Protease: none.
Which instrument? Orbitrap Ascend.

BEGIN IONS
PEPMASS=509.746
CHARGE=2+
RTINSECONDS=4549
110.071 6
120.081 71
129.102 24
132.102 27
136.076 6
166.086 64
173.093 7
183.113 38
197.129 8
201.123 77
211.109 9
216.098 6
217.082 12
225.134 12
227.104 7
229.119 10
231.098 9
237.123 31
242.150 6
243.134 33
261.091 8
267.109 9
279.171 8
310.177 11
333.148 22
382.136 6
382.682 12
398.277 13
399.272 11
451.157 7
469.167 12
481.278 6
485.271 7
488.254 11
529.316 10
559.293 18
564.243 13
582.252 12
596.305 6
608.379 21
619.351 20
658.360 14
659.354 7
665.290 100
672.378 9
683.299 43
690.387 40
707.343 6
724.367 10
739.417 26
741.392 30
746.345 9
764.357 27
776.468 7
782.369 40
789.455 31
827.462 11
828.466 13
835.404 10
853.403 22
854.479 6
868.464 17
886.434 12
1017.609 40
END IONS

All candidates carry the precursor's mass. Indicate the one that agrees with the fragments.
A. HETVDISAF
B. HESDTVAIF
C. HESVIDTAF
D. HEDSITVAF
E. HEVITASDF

D: HEDSITVAF. Matched b and y ion counts: 6 for A, 5 for B, 5 for C, 9 for D and 3 for E.

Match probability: 99%
Matched peaks: 166.086 y1; 237.123 y2; 267.109 b2; 382.136 b3; 469.167 b4; 582.252 b5; 683.299 b6; 782.369 b7; 853.403 b8; 619.351 y6-H2O; 451.157 b4-H2O; 564.243 b5-H2O; 665.290 b6-H2O; 333.148 b6-H2O++; 764.357 b7-H2O; 382.682 b7-H2O++; 183.113 internal SI-H2O; 201.123 internal SI; 110.071 imm H; 120.081 imm F